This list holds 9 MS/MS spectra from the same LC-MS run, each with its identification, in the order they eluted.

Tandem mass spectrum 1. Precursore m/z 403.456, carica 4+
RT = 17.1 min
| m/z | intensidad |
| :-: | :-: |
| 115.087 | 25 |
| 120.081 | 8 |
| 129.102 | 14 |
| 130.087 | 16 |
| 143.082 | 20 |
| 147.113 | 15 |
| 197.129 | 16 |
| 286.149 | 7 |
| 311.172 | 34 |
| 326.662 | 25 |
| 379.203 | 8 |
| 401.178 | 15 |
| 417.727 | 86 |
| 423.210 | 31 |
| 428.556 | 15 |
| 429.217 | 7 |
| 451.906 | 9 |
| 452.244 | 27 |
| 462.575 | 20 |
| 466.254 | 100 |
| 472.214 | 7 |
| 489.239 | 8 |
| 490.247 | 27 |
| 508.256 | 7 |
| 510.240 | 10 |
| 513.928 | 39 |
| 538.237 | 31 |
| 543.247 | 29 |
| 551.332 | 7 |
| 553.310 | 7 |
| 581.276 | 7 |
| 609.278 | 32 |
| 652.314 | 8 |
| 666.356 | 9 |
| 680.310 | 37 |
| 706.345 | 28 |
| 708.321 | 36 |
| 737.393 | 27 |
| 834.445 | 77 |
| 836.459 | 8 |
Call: AADERHPPADRTFK (99%)
Formula: C69H107N23O22 | Calculated monoisotopic mass: 1609.7961 Da | Protein's organism: Homo sapiens
Annotated peaks:
- a(2), 115.087
- imm(F), 120.081
- y(1)-H2O, 129.102
- y(1)-NH3, 130.087
- b(2), 143.082
- y(1), 147.113
- int ER, 286.149
- y(8)^3+, 311.172
- int DER, 401.178
- y(7)^2+, 417.727
- int ERH, 423.210
- y(11)^3+, 451.906
- y(8)^2+, 466.254
- int ADER, 472.214
- y(12)^3+, 490.247
- y(13)^3+, 513.928
- int DERH, 538.237
- b(5), 543.247
- y(4), 551.332
- a(6), 652.314
- y(5), 666.356
- b(6), 680.310
- y(6), 737.393
- y(7), 834.445

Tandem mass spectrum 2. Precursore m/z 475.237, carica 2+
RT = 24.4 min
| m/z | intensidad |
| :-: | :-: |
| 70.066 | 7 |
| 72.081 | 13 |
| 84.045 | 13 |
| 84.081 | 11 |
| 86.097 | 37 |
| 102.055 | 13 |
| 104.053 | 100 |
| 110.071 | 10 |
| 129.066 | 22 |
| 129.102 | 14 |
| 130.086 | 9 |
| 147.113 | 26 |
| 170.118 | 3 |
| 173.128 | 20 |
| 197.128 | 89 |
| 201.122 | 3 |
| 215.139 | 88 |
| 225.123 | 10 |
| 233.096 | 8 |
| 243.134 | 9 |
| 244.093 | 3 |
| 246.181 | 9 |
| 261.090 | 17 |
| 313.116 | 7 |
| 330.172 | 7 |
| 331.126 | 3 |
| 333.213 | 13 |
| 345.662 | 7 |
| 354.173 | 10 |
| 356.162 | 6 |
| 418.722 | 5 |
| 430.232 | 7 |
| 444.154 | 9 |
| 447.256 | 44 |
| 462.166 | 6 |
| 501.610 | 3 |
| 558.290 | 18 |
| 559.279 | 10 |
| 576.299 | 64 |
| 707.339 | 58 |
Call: EIMENSVK (99%)
Formula: C39H68N10O15S | Calculated monoisotopic mass: 948.4586 Da | Protein's organism: Homo sapiens
Annotated peaks:
- imm(V), 72.081
- imm(E-H2O), 84.045
- imm(K-NH3), 84.081
- imm(L/I), 86.097
- a(1), 102.055
- imm(M), 104.053
- y(1)-H2O, 129.102
- y(1)-NH3, 130.086
- y(1), 147.113
- a(2), 215.139
- b(2)-H2O, 225.123
- int ME-CO, 233.096
- b(2), 243.134
- int EN, 244.093
- y(2), 246.181
- int ME, 261.090
- int ENS-H2O, 313.116
- int ENS, 331.126
- y(3), 333.213
- y(6)-NH3^2+, 345.662
- y(6)^2+, 354.173
- b(3)-H2O, 356.162
- y(4)-NH3, 430.232
- y(4), 447.256
- int MENS, 462.166
- y(5)-H2O, 558.290
- y(5), 576.299
- y(6), 707.339

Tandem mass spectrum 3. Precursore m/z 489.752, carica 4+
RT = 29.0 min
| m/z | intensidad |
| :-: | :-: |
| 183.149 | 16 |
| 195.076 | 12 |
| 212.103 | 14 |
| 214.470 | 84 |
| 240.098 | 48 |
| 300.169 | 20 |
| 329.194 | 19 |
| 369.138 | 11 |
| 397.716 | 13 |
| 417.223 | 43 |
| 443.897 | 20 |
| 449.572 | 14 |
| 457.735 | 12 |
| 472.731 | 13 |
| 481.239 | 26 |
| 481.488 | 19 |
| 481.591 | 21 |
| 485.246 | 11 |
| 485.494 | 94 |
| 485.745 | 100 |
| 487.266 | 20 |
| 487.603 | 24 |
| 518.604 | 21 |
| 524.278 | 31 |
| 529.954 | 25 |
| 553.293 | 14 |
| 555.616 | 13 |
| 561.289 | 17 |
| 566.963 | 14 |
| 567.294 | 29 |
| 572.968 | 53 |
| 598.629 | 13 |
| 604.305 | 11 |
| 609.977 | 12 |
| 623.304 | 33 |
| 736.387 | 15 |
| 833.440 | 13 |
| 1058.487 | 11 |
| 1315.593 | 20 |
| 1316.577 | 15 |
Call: [Gln->pyro-Glu]-QQEQLRYEQERRPGR (98%)
Formula: C81H130N30O27 | Calculated monoisotopic mass: 1954.9722 Da | Protein's organism: Homo sapiens
Annotated peaks:
- a(2), 212.103
- y(5)^3+, 214.470
- b(2), 240.098
- y(7)^3+, 300.169
- y(3), 329.194
- b(3), 369.138
- y(12)^4+, 397.716
- y(10)^3+, 449.572
- prec-H2O^4+, 485.246
- prec-NH3^4+, 485.494
- prec-NH3^4+ 13C, 485.745
- y(11)^3+, 487.266
- y(11)^3+ 13C, 487.603
- y(12)^3+, 529.954
- y(13)^3+, 572.968
- b(8), 1058.487
- b(10), 1315.593

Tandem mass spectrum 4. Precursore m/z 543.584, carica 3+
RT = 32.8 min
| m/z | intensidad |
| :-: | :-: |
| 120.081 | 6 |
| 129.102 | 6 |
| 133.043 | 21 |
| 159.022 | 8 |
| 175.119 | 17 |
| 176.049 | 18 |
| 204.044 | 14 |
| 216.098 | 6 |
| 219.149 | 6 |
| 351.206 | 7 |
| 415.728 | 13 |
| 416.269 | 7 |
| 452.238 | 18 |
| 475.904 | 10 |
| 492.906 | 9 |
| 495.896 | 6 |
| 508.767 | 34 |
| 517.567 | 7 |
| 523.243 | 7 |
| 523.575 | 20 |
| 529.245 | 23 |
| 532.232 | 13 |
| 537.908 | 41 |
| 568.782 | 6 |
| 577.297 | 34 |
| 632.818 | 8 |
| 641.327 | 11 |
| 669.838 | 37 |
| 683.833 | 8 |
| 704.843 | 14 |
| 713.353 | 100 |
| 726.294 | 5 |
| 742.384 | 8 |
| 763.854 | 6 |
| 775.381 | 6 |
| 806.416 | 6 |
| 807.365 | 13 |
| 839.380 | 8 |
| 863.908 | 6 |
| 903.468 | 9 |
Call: [Carbamyl]-C[Carbamidomethyl]SGQHWEREAAVR (99%)
Formula: C66H101N25O22S | Calculated monoisotopic mass: 1627.7274 Da | Protein's organism: Homo sapiens
Annotated peaks:
- imm(C(cam)), 133.043
- y(1), 175.119
- a(1), 176.049
- b(1), 204.044
- y(6)^2+, 351.206
- y(7)^2+, 415.728
- y(12)^3+, 475.904
- y(8)^2+, 508.767
- prec-NH3^3+, 537.908
- y(9)-NH3^2+, 568.782
- y(9)^2+, 577.297
- y(10)-NH3^2+, 632.818
- y(10)^2+, 641.327
- y(11)^2+, 669.838
- y(12)-NH3^2+, 704.843
- y(12)^2+, 713.353

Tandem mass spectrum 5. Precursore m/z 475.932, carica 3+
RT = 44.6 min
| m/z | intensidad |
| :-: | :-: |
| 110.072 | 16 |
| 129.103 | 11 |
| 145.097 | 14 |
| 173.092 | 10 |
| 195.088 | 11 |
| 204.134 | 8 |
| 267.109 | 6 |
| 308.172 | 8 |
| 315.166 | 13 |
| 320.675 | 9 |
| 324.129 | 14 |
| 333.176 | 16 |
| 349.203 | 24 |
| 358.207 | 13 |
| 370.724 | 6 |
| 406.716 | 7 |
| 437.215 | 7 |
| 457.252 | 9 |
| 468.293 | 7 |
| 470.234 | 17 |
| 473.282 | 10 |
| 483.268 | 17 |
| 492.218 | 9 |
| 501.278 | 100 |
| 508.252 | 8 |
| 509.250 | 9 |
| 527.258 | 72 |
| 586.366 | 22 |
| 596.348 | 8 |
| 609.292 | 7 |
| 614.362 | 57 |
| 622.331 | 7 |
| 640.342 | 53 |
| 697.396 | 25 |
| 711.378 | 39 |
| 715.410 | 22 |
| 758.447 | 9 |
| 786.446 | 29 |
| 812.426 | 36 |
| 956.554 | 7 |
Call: [Carbamyl]-RISTITALGHEGK (99%)
Formula: C60H104N20O20 | Calculated monoisotopic mass: 1424.7736 Da | Protein's organism: Homo sapiens
Annotated peaks:
- imm(H), 110.072
- y(1)-H2O, 129.103
- int TA-CO, 145.097
- int TA, 173.092
- int GH, 195.088
- y(2), 204.134
- int HE, 267.109
- int LGH, 308.172
- y(3)-H2O, 315.166
- y(6)^2+, 320.675
- int GHE, 324.129
- y(3), 333.176
- b(6)-H2O^2+, 349.203
- b(6)^2+, 358.207
- y(8)^2+, 406.716
- int LGHE, 437.215
- y(4), 470.234
- a(4), 473.282
- b(4)-H2O, 483.268
- b(4), 501.278
- y(5)-H2O, 509.250
- y(5), 527.258
- a(5), 586.366
- b(5)-H2O, 596.348
- b(5), 614.362
- y(6)-H2O, 622.331
- y(6), 640.342
- b(6)-H2O, 697.396
- y(7), 711.378
- b(6), 715.410
- a(7), 758.447
- b(7), 786.446
- y(8), 812.426
- b(9), 956.554

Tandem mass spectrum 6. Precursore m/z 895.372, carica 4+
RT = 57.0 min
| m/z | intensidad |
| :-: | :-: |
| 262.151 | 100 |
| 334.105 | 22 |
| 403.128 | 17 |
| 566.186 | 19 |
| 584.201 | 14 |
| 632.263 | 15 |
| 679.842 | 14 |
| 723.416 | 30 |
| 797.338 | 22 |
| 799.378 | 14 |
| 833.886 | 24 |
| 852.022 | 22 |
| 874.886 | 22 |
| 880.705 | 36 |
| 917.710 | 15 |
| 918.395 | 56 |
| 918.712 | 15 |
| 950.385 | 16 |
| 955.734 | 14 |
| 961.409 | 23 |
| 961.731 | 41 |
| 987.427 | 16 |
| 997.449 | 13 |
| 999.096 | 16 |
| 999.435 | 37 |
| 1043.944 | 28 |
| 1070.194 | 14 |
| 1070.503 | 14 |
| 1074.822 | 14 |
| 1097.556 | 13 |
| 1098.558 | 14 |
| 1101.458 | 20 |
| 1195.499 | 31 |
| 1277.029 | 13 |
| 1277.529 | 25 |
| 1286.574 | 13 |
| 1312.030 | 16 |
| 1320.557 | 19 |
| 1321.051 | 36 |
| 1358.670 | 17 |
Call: SMDSYLNQSYGMDNHSGGGGGSRFGPYESYDSR (90%)
Formula: C149H212N44O56S2 | Calculated monoisotopic mass: 3577.4535 Da | Protein's organism: Homo sapiens
Annotated peaks:
- y(2), 262.151
- b(3), 334.105
- b(4)-H2O, 403.128
- b(5)-H2O, 566.186
- b(5), 584.201
- y(23)^3+, 797.338
- y(17)^2+, 874.886
- y(25)^3+, 880.705
- y(18)^2+, 918.395
- y(27)^3+, 961.409
- y(28)^3+, 999.096
- y(28)^3+ 13C, 999.435
- y(20)^2+, 1043.944
- y(21)^2+, 1101.458
- y(23)^2+, 1195.499
- y(24)^2+, 1277.029
- y(24)^2+ 13C, 1277.529
- y(25)-NH3^2+, 1312.030
- y(25)^2+, 1320.557
- y(25)^2+ 13C, 1321.051

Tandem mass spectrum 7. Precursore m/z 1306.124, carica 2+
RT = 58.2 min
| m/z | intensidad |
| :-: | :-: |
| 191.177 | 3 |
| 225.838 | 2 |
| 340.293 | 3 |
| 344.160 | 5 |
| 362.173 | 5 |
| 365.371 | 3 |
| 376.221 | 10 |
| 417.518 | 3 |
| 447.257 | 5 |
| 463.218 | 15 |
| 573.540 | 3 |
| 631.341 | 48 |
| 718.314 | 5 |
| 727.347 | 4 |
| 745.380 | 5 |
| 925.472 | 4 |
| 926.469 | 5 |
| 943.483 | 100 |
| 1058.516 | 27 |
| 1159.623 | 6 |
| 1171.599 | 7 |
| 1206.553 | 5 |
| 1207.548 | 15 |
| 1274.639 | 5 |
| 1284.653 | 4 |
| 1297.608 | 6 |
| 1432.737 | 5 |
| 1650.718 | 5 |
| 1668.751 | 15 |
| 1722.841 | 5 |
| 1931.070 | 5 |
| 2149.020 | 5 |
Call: TPYTPNSQYQM[Oxidation]LLDPTNPSAGTAK (90%)
Formula: C113H175N29O40S | Calculated monoisotopic mass: 2610.2272 Da | Protein's organism: Homo sapiens
Annotated peaks:
- b(3)-H2O, 344.160
- b(3), 362.173
- y(4), 376.221
- y(5), 447.257
- b(4), 463.218
- y(7), 631.341
- int PNSQYQ, 718.314
- y(8), 745.380
- y(10)-H2O, 925.472
- y(10)-NH3, 926.469
- y(10), 943.483
- y(11), 1058.516
- y(12), 1171.599
- prec-NH3^2+, 1297.608
- b(14), 1668.751
- y(16), 1722.841
- y(20), 2149.020

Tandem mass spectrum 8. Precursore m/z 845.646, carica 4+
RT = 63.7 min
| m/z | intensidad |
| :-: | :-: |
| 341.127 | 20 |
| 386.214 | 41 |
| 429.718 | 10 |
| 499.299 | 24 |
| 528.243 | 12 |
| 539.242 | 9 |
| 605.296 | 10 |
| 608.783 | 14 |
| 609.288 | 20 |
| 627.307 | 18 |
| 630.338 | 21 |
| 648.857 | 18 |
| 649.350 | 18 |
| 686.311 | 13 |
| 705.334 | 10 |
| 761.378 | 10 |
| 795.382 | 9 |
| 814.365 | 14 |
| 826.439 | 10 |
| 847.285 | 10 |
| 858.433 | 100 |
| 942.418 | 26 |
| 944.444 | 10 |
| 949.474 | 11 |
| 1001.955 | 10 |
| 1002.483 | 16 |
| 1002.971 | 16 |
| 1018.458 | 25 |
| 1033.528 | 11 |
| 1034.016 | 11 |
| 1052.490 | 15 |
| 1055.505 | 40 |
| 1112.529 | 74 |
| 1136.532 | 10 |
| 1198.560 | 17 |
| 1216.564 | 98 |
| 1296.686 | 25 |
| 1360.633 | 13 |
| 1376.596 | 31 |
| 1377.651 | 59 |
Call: AGMAAHFQQLGPPAPGATSNVC[Carbamidomethyl]PTC[Carbamidomethyl]PMMLPNR (99%)
Formula: C143H227N43O42S5 | Calculated monoisotopic mass: 3378.5552 Da | Protein's organism: Homo sapiens
Annotated peaks:
- y(3), 386.214
- y(7)^2+, 429.718
- y(4), 499.299
- int PGATSN, 528.243
- b(6), 539.242
- b(12)^2+, 605.296
- y(10)^2+, 608.783
- y(10)^2+ 13C, 609.288
- y(5), 630.338
- b(7), 686.311
- y(6), 761.378
- b(8), 814.365
- y(7), 858.433
- b(9), 942.418
- b(20)-NH3^2+, 944.444
- y(18)^2+, 1001.955
- b(21)^2+, 1002.483
- y(8), 1018.458
- b(10), 1055.505
- b(11), 1112.529
- y(10)-H2O, 1198.560
- y(10), 1216.564
- b(14)-NH3, 1360.633
- y(11), 1376.596
- b(14), 1377.651

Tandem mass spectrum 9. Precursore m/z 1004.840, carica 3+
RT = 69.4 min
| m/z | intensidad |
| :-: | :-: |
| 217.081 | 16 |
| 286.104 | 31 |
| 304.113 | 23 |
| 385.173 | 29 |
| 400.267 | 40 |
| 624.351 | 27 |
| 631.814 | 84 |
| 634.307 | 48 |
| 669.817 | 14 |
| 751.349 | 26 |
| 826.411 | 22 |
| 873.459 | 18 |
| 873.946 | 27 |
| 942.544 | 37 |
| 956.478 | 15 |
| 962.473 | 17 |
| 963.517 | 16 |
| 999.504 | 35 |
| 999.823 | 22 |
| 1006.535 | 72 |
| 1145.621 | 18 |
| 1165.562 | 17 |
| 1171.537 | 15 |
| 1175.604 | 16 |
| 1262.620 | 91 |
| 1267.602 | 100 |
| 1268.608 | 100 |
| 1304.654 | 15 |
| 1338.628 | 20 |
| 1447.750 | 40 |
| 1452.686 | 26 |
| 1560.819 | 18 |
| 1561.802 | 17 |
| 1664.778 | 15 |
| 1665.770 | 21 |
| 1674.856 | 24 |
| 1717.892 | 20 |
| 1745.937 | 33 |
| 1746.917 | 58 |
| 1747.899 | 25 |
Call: GAIEVLIREYSSELNAPSQESDSHPRK (90%)
Formula: C128H206N38O46 | Calculated monoisotopic mass: 3011.4948 Da | Protein's organism: Homo sapiens
Annotated peaks:
- int SSE-H2O, 286.104
- int SSE, 304.113
- y(3), 400.267
- y(5), 624.351
- y(11)^2+, 634.307
- y(12)^2+, 669.817
- y(7), 826.411
- b(16)^2+, 873.459
- b(18)-H2O^2+, 956.478
- y(11), 1267.602
- y(11) 13C, 1268.608
- y(12), 1338.628
- b(13), 1447.750
- y(13), 1452.686
- b(14), 1560.819
- b(15), 1674.856
- b(16), 1745.937

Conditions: The analysed material came from Homo sapiens. Proteolytic enzyme: trypsin. The spectra were recorded with HCD fragmentation.